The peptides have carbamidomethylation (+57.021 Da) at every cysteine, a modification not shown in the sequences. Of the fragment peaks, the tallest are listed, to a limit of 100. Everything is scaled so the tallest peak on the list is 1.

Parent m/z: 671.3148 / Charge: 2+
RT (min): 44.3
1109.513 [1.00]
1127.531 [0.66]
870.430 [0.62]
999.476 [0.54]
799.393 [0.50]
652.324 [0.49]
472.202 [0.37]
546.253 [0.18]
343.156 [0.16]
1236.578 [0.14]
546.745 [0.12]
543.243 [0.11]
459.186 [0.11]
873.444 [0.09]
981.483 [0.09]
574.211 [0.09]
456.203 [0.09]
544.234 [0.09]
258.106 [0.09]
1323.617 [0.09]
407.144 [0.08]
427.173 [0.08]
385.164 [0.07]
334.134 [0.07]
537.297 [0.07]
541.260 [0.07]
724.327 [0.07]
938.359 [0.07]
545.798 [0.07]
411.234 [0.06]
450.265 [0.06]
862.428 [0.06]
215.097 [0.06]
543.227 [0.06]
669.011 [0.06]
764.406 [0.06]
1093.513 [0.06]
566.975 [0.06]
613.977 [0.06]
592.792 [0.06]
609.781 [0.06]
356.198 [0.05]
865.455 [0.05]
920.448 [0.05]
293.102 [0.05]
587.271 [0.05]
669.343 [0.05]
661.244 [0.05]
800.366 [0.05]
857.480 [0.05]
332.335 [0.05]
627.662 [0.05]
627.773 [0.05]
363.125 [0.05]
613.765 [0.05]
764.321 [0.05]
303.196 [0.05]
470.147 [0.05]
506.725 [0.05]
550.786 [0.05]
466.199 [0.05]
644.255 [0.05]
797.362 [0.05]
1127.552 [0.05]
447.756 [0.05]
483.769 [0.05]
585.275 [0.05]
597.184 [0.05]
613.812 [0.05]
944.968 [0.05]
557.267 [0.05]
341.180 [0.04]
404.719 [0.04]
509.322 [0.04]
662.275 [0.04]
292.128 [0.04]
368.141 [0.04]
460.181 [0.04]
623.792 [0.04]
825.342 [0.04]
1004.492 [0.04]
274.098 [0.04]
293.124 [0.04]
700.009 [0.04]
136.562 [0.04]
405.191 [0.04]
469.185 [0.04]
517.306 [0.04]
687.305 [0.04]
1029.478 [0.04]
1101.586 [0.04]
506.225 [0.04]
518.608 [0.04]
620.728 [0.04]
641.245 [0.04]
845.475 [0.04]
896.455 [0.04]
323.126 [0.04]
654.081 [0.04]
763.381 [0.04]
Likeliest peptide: DVQEAFDAYGVK, 0.99
PTMs: none
Calculated monoisotopic mass: 1340.6248 Da
Error: -7.3 ppm
Matched intensity: 51%
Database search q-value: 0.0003
Observed mass: 1340.615 Da
Marked peaks: y(3) (303.20), y(5) (537.30), y(6) (652.32), y(7) (799.39), y(8) (870.43), y(9) (999.48), y(10) (1127.53), y(11)++ (613.81), b(2) (215.10), b(3) (343.16), b(4) (472.20), b(5) (543.24), y(9)-H2O (981.48), y(10)-H2O (1109.51), internal QE (258.11), internal AYG (292.13)

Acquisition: The proteins had been digested by trypsin.